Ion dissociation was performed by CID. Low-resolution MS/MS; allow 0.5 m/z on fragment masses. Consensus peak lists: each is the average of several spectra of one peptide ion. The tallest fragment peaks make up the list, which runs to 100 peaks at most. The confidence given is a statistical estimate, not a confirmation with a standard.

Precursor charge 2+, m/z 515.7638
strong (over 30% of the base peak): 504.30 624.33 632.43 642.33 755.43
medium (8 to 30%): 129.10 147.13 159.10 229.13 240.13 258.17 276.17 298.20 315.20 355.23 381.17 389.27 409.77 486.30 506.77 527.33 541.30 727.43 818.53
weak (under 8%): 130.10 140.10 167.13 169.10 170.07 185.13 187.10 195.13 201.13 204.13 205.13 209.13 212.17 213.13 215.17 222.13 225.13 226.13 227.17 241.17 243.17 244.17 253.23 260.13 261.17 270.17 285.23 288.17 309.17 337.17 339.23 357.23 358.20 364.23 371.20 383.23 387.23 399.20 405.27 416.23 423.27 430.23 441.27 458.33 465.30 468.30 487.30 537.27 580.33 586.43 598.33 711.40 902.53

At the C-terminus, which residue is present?
Lysine, symbol K.

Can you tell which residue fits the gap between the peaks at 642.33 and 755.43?
Gap of 113.10 observed, consistent with residue mass 113.08 for leucine or isoleucine (L/I).

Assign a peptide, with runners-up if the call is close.
E(pyro)TWKDIEK
Posterior probability: 0.99

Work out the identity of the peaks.
147.13: y1+; 276.17: y2+; 389.27: y3+; 504.30: y4+; 632.43: y5+; 818.53: y6+; 409.77: y6++; 213.13: b2+; 399.20: b3+; 527.33: b4+; 642.33: b5+; 755.43: b6+; 129.10: y1-H2O+; 258.17: y2-H2O+; 486.30: y4-H2O+; 902.53: y7-NH3+; 195.13: b2-H2O+; 381.17: b3-H2O+; 624.33: b5-H2O+; 185.13: a2+; 727.43: a6+; 506.77: parent-H2O++; 159.10: immonium W